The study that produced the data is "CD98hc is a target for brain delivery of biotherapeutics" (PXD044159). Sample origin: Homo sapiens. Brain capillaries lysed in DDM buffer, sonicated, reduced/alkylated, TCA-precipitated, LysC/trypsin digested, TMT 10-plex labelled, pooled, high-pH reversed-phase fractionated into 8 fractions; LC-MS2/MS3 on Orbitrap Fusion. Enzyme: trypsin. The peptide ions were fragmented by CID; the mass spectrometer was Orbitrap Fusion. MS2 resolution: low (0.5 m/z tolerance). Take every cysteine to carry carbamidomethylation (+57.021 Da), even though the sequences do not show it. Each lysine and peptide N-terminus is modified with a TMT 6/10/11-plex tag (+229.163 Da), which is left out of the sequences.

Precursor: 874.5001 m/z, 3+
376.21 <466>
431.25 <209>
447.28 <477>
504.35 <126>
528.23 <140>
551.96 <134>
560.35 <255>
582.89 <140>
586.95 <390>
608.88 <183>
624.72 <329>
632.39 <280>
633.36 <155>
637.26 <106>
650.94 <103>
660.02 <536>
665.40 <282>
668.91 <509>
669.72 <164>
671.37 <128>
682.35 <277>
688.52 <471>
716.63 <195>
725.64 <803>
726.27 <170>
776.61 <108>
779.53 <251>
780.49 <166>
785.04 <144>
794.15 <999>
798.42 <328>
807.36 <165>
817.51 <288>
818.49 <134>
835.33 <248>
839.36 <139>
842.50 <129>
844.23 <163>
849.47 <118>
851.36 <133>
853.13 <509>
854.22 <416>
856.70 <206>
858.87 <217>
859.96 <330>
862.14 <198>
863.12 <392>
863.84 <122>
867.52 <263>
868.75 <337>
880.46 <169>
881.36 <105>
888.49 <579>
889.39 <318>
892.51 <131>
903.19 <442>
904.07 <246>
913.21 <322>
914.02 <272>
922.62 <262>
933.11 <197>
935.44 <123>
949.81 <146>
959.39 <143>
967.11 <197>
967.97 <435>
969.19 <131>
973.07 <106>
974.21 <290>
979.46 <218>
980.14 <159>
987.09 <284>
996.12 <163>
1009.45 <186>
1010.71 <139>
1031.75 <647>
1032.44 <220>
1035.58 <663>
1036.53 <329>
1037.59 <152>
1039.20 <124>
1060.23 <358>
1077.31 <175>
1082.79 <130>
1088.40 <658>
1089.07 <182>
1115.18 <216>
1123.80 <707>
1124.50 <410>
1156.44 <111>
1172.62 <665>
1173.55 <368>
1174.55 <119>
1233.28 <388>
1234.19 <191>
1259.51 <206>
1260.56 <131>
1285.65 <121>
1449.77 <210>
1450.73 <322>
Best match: TGPVTLHTQTAIHFAEQIAK
How sure: confident
Calculated mass: 2620.4743 Da
Precursor error: +1.6 ppm
Intensity explained: 47%
Source protein: RNA 3'-terminal phosphate cyclase (RTCA, O00442)
Species: Homo sapiens
Peak annotations:
- 376.21: y1
- 447.28: y2
- 560.35: y3
- 582.89: b9++
- 586.95: y8++
- 660.02: b11-H2O++
- 668.91: b11++
- 671.37: y4-NH3
- 688.52: y4
- 725.64: b12++
- 794.15: b13++
- 798.42: b6
- 817.51: y5
- 818.49: y5 isotope
- 844.23: y13++
- 867.52: b14++
- 868.75: prec-H2O+++
- 888.49: y6
- 889.39: y6 isotope
- 903.19: b15++
- 935.44: b7
- 967.97: b16++
- 1031.75: b17++
- 1035.58: y7
- 1088.40: b18++
- 1123.80: b19++
- 1172.62: y8
- 1173.55: y8 isotope
- 1285.65: y9
- 1449.77: b12